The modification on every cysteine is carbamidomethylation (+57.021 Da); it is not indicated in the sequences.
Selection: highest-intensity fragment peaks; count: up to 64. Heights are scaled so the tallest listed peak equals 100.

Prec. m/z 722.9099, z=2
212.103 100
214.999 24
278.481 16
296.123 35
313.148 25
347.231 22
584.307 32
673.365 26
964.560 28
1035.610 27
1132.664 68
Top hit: NPTPAYLDLLK(lac)K
How sure: weak
Competing matches: none found
Precursor neutral mass: 1443.805 Da
Identified fragments: b2 at 212.103 | b3-NH3 at 296.123 | b3 at 313.148 | y2 at 347.231 | y7 at 964.560 | y8 at 1035.610 | y9 at 1132.664

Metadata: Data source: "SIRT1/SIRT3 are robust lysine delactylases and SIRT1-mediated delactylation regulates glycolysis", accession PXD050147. Material from Homo sapiens was analysed. Sample conditions: strain: HepG2; material: cells; health: hepatoblastoma; genotype: wild type; extract: lysine lactylation peptide enrichment (pan anti-Kla). The proteins had been digested by trypsin. MS2 spectra: HCD, acquired on Q Exactive HF.